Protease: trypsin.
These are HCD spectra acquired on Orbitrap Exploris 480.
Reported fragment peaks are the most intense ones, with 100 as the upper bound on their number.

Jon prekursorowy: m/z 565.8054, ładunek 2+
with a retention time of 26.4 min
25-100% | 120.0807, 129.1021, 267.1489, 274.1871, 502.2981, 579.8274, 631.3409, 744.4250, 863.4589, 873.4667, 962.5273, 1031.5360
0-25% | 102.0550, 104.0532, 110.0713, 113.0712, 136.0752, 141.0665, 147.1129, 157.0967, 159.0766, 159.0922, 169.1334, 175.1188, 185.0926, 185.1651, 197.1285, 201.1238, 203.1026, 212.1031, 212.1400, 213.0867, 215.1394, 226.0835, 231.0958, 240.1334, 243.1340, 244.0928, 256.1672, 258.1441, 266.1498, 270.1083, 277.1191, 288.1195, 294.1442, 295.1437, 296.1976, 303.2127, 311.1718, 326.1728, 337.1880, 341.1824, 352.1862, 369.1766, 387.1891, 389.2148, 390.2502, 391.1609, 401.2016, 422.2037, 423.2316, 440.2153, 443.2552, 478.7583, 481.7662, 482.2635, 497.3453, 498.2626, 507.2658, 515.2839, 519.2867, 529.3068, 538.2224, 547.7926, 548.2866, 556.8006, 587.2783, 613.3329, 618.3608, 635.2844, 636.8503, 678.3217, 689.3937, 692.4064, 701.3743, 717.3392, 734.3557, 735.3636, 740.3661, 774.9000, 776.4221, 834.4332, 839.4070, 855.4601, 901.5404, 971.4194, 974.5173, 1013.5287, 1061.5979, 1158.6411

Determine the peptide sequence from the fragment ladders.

Precursor (2+) at m/z 565.8054: neutral mass 1129.596 Da.

Starting from water plus a proton (19.018), the y series reads from the C-terminus:
y1 175.1188: +156.1010 = R
y2 274.1871: +99.0683 = V
y3 389.2148: +115.0277 = D
y4 502.2981: +113.0833 = L/I
y5 631.3409: +129.0428 = E
y6 744.4250: +113.0841 = L/I
y7 873.4667: +129.0417 = E
y8 974.5173: +101.0506 = T
y9 1031.5360: +57.0187 = G
Between the last y ion and the whole peptide (MH+): 99.07 = V

Starting from a proton (1.007), the b series reads from the N-terminus:
b? 157.0967: +156.0894 = a gap that fits R, or G + V (order open)
b? 258.1441: +101.0474 = T
b? 387.1891: +129.0450 = E

With a calculated mass of 1129.598 Da, VGTELEIDVR is the matched peptide. Caveat: nothing in these steps tells L from I.

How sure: 99%
Ions assigned:
E immonium 102.06
a2 129.10
internal GT-H2O 141.07
b2 157.10
internal GT 159.08
y1 175.12
internal TE-CO 203.10
internal TE-H2O 213.09
internal EL-CO 215.14
internal TE 231.10
b3-H2O 240.13
internal EL 243.13
b3 258.14
internal GTE-H2O 270.11
y2 274.19
internal GTE 288.12
b4-H2O 369.18
b4 387.19
y3 389.21
internal GTEL 401.20
y8-H2O(2+) 478.76
b5-H2O 482.26
y4 502.30
y9-H2O(2+) 507.27
precursor-H2O(2+) 556.80
y5-H2O 613.33
y5 631.34
y6 744.43
b8-H2O 839.41
y7-H2O 855.46
y7 873.47
y8 974.52
y9-H2O 1013.53
y9 1031.54
Probable second peptide in the scan: FFENPVVSSAVESRK, 3+, precursor 565.96. Ions: y1 147.11, b2 295.14, y2 303.21, y4 519.29, y5 618.36, b5 635.28, y6 689.39, b6 734.36, y7 776.42, y8 863.46, y9 962.53, y10 1061.60, y11 1158.64